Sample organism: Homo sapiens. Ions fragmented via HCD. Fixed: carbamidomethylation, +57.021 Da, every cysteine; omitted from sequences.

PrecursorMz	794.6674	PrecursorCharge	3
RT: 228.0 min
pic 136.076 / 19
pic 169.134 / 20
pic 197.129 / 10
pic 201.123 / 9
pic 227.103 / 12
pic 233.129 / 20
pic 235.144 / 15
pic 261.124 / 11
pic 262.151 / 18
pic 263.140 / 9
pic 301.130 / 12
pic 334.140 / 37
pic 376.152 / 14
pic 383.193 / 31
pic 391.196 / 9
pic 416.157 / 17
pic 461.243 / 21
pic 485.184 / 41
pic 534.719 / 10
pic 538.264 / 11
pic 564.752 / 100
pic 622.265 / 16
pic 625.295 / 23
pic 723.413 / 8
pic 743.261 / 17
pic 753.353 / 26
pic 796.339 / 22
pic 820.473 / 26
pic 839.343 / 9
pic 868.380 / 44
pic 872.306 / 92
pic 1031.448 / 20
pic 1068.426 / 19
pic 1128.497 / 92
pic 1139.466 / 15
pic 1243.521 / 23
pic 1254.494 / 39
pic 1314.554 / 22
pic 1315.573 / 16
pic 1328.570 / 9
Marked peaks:
y9++	564.75
y9	1128.50
b7	872.31
y7	868.38
b8++	485.18
b11	1254.49
PVAD internal	383.19
y6	753.35
y10	1243.52
y5	625.30
y11	1314.55
PV-CO internal	169.13
y8	1031.45
b9	1068.43
imm Y	136.08
y2	262.15
b3	416.16
b6	743.26
y10++	622.27
b10	1139.47
DPY internal	376.15
b2	301.13
EP internal	227.10
y4-NH3++	261.12
y4	538.26
b9++	534.72
PV internal	197.13
y3	391.20
Call: YHDPDDEPVADPYDQSFESR [0.99]
Formula: C103H140N26O40; Protein's organism: Homo sapiens; Observed mass: 2380.980 Da